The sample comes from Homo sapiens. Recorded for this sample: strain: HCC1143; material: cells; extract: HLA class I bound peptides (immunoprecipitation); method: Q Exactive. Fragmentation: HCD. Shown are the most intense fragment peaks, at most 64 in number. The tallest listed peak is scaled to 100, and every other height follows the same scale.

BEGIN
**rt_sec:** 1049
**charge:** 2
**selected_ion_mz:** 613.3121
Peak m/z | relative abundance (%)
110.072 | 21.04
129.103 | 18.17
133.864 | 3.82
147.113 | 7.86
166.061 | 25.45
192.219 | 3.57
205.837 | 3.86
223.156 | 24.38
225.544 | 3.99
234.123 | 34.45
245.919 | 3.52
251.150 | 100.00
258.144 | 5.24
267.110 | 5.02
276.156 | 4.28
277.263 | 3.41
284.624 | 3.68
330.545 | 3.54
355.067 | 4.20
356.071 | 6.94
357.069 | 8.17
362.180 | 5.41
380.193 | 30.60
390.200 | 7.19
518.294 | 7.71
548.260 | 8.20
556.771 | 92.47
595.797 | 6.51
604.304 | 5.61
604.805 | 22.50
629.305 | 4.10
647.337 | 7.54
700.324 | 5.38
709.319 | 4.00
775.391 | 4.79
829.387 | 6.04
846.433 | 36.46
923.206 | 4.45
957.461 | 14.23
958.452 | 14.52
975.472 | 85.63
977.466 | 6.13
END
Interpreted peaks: 147.11 -> y1 +K | 276.16 -> y2 +E | 390.20 -> y3 +N | 518.29 -> y4 +K | 647.34 -> y5 +E | 775.39 -> y6 +Q | 846.43 -> y7 +A | 975.47 -> y8 +E | 556.77 -> y9++ +H | 251.15 -> b2 +LH | 380.19 -> b3 +E | 129.10 -> y1-H2O | 258.14 -> y2-H2O | 957.46 -> y8-H2O | 958.45 -> y8-NH3 | 548.26 -> y9-NH3++ | 362.18 -> b3-H2O | 223.16 -> a2 | 604.30 -> prec-H2O++ | 604.81 -> prec-NH3++ | 267.11 -> internal HE | 110.07 -> imm H
Top candidate: LHEAQEKNEK - very high
Bonds covered: 9 of 9
Protein match: Cytospin-A (SPECC1L, Q69YQ0)
Residues: 778-787
Protein's organism: Homo sapiens
Precursor neutral mass: 1224.610 Da
Order not shown by the fragments: none